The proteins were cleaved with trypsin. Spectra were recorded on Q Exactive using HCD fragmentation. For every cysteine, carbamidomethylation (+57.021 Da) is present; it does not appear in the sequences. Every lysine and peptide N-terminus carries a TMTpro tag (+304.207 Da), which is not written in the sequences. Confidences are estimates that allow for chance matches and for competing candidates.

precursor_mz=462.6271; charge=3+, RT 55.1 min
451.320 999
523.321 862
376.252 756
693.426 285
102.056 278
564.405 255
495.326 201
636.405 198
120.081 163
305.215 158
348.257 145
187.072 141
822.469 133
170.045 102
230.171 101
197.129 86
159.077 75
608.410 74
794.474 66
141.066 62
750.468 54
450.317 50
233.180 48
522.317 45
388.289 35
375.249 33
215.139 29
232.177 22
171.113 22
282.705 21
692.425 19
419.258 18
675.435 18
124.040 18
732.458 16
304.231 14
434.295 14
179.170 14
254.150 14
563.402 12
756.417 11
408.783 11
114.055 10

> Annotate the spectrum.
451.32 [y1+], 564.41 [y2+], 282.71 [y2++], 750.47 [y4+], 376.25 [b1+], 523.32 [b2+], 636.41 [b3+], 693.43 [b4+], 822.47 [b5+], 434.30 [y1-NH3+], 675.44 [y3-H2O+], 732.46 [y4-H2O+], 348.26 [a1+], 495.33 [a2+], 608.41 [a3+], 794.47 [a5+], 159.08 [int(GE-CO)], 171.11 [int(LG)], 187.07 [int(GE)], 102.06 [immonium E], 120.08 [immonium F], 305.22 [tag ion]

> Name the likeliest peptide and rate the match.
* AFLGELK (confidence 99%)